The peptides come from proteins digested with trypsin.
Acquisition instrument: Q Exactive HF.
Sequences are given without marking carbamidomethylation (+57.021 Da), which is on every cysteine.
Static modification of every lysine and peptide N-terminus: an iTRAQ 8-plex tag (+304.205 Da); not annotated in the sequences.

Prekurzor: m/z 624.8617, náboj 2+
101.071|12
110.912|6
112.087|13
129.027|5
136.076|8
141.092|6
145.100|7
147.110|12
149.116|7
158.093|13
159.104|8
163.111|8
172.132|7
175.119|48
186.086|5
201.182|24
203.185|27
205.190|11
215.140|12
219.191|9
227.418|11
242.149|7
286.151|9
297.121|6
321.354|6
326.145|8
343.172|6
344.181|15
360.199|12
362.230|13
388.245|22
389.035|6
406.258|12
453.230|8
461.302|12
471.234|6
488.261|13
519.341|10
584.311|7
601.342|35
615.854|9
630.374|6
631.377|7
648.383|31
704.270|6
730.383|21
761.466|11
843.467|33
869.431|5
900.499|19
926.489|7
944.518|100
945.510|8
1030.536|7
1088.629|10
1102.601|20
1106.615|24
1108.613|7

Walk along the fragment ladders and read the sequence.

The precursor at m/z 624.8617 with charge 2+ has a neutral mass of 1247.709 Da.

For the y series, read from the C-terminus and start from water plus a proton (19.018):
y1 175.119: +156.101 = R
y3 360.199: +185.080 = a gap consistent with A + N, or G + Q
y4 488.261: +128.062 = Q
y5 601.342: +113.081 = L/I
y6 730.383: +129.041 = E
y7 843.467: +113.084 = L/I
Last y ion to whole peptide (MH+): 405.25 = T with the terminal +304.21

b ladder, starting at 1.007 for a proton, read from the N-terminus:
b1 406.258: +405.251 = T with the terminal +304.21
b2 519.341: +113.083 = L/I
b3 648.383: +129.042 = E
b4 761.466: +113.083 = L/I

That gives TLELQ[gap 185.080]R; these steps do not settle the rest. L = Leu or Ile.

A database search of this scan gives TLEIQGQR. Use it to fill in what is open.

185.080 Da is GQ, whose residues add up to 185.080.
Calculated mass 1247.714 Da; observed 1247.709 Da.

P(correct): 99%
Ions assigned: 101.071: imm Q, 112.087: imm R-NH3, 158.093: y1-NH3, 175.119: y1, 286.151: y2-NH3, 343.172: y3-NH3, 360.199: y3, 406.258: b1, 471.234: y4-NH3, 488.261: y4, 519.341: b2, 584.311: y5-NH3, 601.342: y5, 615.854: prec-H2O^2, 630.374: b3-H2O, 648.383: b3, 730.383: y6, 761.466: b4, 843.467: y7